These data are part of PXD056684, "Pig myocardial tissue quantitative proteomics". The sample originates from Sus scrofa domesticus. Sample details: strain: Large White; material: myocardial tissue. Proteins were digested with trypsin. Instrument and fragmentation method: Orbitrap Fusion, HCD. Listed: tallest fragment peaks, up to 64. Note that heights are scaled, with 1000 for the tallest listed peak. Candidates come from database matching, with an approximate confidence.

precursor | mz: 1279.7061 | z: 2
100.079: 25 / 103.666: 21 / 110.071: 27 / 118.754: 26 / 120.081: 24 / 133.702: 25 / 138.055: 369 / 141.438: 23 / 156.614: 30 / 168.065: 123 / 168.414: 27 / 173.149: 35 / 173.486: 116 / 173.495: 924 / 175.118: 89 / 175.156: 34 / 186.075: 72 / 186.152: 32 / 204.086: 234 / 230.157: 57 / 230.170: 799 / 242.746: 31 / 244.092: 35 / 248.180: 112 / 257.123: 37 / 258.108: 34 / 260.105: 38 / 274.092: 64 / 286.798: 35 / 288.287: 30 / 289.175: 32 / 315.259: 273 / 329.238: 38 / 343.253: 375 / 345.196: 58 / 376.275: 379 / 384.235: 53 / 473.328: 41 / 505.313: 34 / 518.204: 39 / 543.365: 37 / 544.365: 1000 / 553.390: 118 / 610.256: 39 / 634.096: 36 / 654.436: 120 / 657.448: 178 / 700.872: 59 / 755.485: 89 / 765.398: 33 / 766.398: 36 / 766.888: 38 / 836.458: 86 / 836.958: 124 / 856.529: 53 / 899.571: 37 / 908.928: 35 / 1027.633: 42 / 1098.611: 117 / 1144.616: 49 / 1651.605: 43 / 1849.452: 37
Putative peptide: [+229.1629]-LPLTTTC[+57.0215]QQQMQELLPAK[+229.1629] [secure]
Modifications: a TMT 6/10/11-plex tag on the N-terminus, carbamidomethylation on C7 and a TMT 6/10/11-plex tag on K18
Theoretical neutral mass: 2557.4014 Da
Precursor error: -1.5 ppm
Explained intensity: 49%
Bond coverage: 11 of 17
Marked peaks:
376.275	y1
544.365	y3
657.448	y4
899.571	y6
1027.633	y7
343.253	b1
553.390	b3
654.436	b4
755.485	b5
856.529	b6
1144.616	b8
315.259	a1
518.204	internal TC[+57.0215]QQ
230.170	tag ion